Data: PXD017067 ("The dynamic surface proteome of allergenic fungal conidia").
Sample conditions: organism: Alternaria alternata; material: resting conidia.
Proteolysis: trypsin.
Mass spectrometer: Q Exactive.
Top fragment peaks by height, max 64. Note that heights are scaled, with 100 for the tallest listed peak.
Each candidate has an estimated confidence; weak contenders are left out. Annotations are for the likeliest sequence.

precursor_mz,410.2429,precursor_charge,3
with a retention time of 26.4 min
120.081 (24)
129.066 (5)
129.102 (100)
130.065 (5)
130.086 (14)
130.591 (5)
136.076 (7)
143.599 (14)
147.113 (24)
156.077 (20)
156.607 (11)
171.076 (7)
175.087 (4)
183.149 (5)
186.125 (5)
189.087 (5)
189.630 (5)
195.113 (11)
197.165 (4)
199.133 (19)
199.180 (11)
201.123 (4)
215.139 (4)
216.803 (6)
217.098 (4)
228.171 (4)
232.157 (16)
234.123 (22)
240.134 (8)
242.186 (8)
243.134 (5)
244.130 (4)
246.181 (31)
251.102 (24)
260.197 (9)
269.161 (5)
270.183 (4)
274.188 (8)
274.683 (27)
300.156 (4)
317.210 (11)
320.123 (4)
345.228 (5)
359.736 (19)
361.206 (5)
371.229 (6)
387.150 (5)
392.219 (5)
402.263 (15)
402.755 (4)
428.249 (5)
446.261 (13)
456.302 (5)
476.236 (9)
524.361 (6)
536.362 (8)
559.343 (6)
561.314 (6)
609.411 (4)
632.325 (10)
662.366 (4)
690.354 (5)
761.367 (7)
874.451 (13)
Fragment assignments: 147.11 [y(1) +K], 246.18 [y(2) +V], 361.21 [y(3) +D], 476.24 [y(4) +D], 632.33 [y(6) +GV], 761.37 [y(7) +E], 874.45 [y(8) +L], 129.10 [y(1)-H2O], 130.09 [y(1)-NH3], 228.17 [y(2)-H2O], 199.18 [a(2)]
Best hit: LLKLEGVDDVK
Posterior probability: 99%
Alternatives: none close
Modifications: none | Molecular formula: C55H97N13O18 | Backbone bonds with an ion: 7 of 10 | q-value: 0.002 | Precursor neutral mass: 1227.707 Da | Peptide ends: one end was not made by the enzyme